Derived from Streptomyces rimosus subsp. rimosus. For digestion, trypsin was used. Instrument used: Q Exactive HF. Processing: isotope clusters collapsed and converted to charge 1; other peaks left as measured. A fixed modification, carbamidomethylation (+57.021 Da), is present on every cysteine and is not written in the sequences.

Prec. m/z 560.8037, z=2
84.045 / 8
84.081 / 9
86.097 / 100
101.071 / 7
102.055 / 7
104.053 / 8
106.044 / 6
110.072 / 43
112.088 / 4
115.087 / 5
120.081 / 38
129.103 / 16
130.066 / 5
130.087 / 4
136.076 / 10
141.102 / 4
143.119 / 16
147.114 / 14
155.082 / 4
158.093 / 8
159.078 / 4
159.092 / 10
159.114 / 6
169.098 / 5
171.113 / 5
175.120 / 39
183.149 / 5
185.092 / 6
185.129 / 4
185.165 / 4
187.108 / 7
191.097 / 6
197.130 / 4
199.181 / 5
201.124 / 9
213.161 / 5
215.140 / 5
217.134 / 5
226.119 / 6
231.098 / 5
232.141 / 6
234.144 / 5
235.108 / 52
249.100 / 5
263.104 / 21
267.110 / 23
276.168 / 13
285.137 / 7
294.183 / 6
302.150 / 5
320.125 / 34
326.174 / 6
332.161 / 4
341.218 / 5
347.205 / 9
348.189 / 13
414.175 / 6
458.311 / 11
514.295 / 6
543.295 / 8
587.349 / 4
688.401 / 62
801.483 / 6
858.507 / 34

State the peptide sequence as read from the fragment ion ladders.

Precursor (2+) at m/z 560.8037: neutral mass 1119.593 Da.

y ions: C-terminus first, starting mass water plus a proton (19.018):
y1 175.120: +156.102 = R
y2 232.141: +57.021 = G
y4 458.311: +226.170 = a gap consistent with L/I + L/I
y5 587.349: +129.038 = E
y6 688.401: +101.052 = T
y7 801.483: +113.082 = L/I
y8 858.507: +57.024 = G
From the final y ion to the full peptide (MH+): 262.09 = a mass that would fit D + F, or M + M

From a start of one proton (1.007), the b ions read from the N-terminal end:
b2 263.104: +262.097 = a mass that would fit D + F, or M + M
b3 320.125: +57.021 = G

These singly charged ions give only part of the sequence: [262.097 Da]GLTE[226.170 Da]GR. Any L could be I.

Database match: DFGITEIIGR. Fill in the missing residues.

Gap 262.097 -> DF (262.095)
Gap 226.170 -> II (226.168)
The whole peptide comes to 1119.592 Da, against 1119.593 measured.

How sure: 0.99
Assigned peaks: 86.097: imm. L/I | 688.401: y6 | 235.108: a2 | 175.120: y1 | 120.081: imm. F | 320.125: b3 | 858.507: y8 | 263.104: b2 | 143.119: int(GI-CO) | 458.311: y4 | 158.093: y1-NH3 | 84.045: imm. E-H2O | 102.055: imm. E | 801.483: y7 | 294.183: y5 2+ | 232.141: y2 | 215.140: int(IT) | 231.098: int(TE) | 171.113: int(GI) | 587.349: y5 | 112.088: imm. R-NH3 | 197.130: int(IT-H2O)